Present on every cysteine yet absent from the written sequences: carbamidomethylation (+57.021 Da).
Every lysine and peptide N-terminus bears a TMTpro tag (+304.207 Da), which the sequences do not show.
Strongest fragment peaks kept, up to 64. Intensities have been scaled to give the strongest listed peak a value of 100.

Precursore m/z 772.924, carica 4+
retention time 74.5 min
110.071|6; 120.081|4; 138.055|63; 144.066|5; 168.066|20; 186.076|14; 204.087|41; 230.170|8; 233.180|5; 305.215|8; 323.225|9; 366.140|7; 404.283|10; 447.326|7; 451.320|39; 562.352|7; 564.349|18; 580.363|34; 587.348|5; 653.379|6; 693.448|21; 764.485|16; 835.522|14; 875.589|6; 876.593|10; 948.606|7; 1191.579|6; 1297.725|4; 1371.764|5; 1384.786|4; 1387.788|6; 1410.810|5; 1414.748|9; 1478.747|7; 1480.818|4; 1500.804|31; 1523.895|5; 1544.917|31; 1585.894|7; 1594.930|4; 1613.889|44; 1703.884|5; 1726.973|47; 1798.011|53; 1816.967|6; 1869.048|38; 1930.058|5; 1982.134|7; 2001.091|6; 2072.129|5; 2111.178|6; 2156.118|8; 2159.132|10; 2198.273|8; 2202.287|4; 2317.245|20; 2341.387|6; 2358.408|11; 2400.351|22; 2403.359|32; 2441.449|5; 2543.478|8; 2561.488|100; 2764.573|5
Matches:
1. N(+730.26)STKEEILAALEK (confidence 0.90)
Formula: C114[13C]21H229N21[15N]6O52
Share of listed intensity explained: 44%
Protein: Prosaposin (Psap, P10960)
Location: 456-468
Taxon: Rattus norvegicus
Explained peaks:
451.320,y1
580.363,y2
693.448,y3
764.485,y4
835.522,y5
948.606,y6
1297.725,b6
1410.810,b7
1523.895,b8
1594.930,b9
562.352,y2-H2O
138.055,ox HexNAc fragment
144.066,ox HexNAc fragment
168.066,ox HexNAc-2H2O
186.076,ox HexNAc-H2O
204.087,ox HexNAc
366.140,ox HexHexNAc
2358.408,Y0
2561.488,Y1
2764.573,Y2
305.215,whole tag

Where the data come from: The specimen is from Rattus norvegicus. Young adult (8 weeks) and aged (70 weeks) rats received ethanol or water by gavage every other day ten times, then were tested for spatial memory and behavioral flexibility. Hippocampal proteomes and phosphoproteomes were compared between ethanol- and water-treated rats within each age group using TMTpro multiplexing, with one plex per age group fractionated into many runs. The sample: material: hippocampus; time: aged (70 weeks old at start); tmt mix: ethanol gavage and water gavage rats; fraction: 7. Digestion: trypsin. The mass spectrometer was Q Exactive HF.